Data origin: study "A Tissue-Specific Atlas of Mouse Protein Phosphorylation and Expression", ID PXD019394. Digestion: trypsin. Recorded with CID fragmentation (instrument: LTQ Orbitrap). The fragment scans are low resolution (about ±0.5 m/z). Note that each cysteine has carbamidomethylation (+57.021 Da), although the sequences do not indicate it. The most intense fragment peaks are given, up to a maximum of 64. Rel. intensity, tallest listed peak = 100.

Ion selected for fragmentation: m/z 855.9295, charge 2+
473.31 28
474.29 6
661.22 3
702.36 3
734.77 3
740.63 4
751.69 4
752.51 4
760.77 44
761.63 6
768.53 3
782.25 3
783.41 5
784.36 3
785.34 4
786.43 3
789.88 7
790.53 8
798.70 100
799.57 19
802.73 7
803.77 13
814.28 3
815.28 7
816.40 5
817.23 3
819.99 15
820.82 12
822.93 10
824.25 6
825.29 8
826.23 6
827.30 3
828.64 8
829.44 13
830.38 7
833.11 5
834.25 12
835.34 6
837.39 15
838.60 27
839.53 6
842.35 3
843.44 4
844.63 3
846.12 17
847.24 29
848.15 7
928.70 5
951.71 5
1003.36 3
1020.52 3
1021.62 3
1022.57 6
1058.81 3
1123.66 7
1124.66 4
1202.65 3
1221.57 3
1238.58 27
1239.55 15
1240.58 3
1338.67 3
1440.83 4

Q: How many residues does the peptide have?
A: Length: 15 residues.

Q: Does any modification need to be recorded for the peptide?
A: Nope.

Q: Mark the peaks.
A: y4 = 473.31 | y4 isotope = 474.29 | y6 = 702.36 | b7 = 783.41 | b7 isotope = 784.36 | y14++ = 798.70 | precursor-H2O++ = 847.24 | b10 = 1123.66 | b10 isotope = 1124.66 | b11-NH3 = 1221.57 | b11 = 1238.58 | b11 isotope = 1239.55 | y12 = 1338.67

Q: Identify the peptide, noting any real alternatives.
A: DRTHGSEIINDLQGR (confidence 0.99)